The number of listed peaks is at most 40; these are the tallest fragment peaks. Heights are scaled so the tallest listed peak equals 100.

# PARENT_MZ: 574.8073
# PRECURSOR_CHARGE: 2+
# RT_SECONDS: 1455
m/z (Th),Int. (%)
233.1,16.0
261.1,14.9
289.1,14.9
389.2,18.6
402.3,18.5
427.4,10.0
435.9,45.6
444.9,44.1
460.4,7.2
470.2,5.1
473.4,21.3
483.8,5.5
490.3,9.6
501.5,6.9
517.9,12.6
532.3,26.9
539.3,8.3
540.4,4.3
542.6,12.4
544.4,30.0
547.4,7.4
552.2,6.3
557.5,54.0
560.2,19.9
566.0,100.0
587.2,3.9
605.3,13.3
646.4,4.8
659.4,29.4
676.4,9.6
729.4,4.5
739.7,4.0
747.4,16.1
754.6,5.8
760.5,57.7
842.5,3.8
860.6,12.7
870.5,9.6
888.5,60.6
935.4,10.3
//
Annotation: 289.1 = y2; 402.3 = y3; 544.4 = y5; 659.4 = y6; 760.5 = y7; 888.5 = y8; 444.9 = y8++; 501.5 = y9++; 261.1 = b2; 389.2 = b3; 490.3 = b4; 605.3 = b5; 676.4 = b6; 747.4 = b7; 860.6 = b8; 870.5 = y8-H2O; 435.9 = y8-H2O++; 729.4 = b7-H2O; 842.5 = b8-H2O; 233.1 = a2; 473.4 = y4 or b4-NH3; 566.0 = p-H2O++
Candidate peptides: {"FIQTDAAINR": 0.99}
Calculated monoisotopic mass: 1147.5986 Da | Error: +1.3 ppm | Intensity explained: 73% | Cleavages seen: 8 of 9 | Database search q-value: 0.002 | Termini: one end was not made by the enzyme

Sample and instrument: Digest: trypsin. Fragment masses are of low resolution, good to about 0.5 m/z.